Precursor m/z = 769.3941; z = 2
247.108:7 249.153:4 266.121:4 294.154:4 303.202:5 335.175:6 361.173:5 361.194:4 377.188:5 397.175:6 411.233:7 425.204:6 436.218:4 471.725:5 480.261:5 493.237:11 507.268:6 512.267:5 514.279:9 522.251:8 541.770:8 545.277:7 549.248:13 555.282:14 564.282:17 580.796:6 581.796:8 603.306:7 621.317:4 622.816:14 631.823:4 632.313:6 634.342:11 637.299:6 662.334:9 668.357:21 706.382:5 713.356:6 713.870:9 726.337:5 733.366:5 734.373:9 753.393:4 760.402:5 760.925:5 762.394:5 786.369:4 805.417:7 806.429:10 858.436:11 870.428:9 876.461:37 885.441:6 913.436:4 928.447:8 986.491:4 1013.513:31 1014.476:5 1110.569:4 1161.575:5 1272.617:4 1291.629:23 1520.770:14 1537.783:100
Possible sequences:
1) IYTFHAHGVTYTK	very strong
Formula: C73H104N18O19 | Monoisotopic mass: 1536.7725 Da | Error: +0.7 ppm | Matched intensity: 51% | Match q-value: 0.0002 | Protein's organism: Mus musculus | Observed mass: 1536.774 Da
Fragment annotation: 1537.783 (precursor), 876.461 (y8), 1013.513 (y9), 668.357 (y6), 564.282 (b10^2+), 622.816 (y11-NH3^2+), 555.282 (b10-H2O^2+), 549.248 (YTFH internal), 858.436 (y8-H2O), 662.334 (b5), 870.428 (b7), 805.417 (y7), 507.268 (y9^2+), 580.796 (y10^2+), 733.366 (b6), 760.402 (precursor-H2O^2+), 512.267 (y4), 1272.617 (b11-H2O), 294.154 (HGV internal)

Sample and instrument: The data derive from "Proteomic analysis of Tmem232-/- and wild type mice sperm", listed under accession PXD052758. Sample species: Mus musculus. Recorded for this sample: material: sperm from caudal epididymis; time: 8 weeks old; multiplexed genotypes: Tmem232 knockout and wild type. Proteolytic enzyme: trypsin. MS instrument: timsTOF Pro. Fragments with a clear isotope pattern were recalculated as singly charged ions.